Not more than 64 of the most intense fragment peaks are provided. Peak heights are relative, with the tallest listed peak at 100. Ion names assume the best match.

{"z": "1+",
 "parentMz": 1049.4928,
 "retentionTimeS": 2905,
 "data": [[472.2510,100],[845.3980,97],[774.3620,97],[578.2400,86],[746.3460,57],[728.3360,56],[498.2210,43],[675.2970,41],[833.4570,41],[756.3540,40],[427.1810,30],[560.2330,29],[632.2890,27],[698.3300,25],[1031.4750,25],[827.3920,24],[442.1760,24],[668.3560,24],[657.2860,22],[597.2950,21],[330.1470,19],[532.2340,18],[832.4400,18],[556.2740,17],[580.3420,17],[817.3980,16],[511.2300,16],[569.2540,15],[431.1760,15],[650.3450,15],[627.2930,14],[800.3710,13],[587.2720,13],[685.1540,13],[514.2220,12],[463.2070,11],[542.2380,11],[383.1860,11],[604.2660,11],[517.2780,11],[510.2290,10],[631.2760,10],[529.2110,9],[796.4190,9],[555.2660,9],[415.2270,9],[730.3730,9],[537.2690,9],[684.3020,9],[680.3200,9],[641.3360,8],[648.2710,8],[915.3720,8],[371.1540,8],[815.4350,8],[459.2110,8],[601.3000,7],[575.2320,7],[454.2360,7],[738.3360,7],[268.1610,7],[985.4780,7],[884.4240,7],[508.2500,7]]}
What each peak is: 472.2510 = y4 | 587.2720 = y5 +D | 463.2070 = b4 | 578.2400 = b5 +D | 675.2970 = b6 +P | 774.3620 = b7 +V | 845.3980 = b8 +A | 454.2360 = y4-H2O | 684.3020 = y6-H2O | 884.4240 = y8-H2O | 560.2330 = b5-H2O | 657.2860 = b6-H2O | 756.3540 = b7-H2O | 827.3920 = b8-H2O | 817.3980 = a8 | 1031.4750 = precursor-H2O | 268.1610 = internal-PVA | 383.1860 = internal-DPVA | 427.1810 = internal-VDDP | 431.1760 = internal-TVDD
Shortlist:
#1 FTVDDPVAW - 99%
PTMs: none
Calculated mass: 1048.4866 Da
Precursor mass error: -1.0 ppm
Intensity explained: 50%
Bonds covered: 5 of 8
Residues the ladder does not order: F1-D4
Looks chimeric with: DTPGAILQSF, 1+, precursor 1048.52. Ions: 371.1540 = b4 | 555.2660 = b6 | 668.3560 = b7 | 796.4190 = b8 | 832.4400 = y8

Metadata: The sample derives from Homo sapiens. Conditions of this sample: material: pleural effusion cells; clinical group: epithelioid malignant pleural mesothelioma; extract: HLA class I peptides (W6/32 immunoprecipitation). Digestion enzyme: none used. Instrument for these spectra: Bruker Daltonics timsTOF series.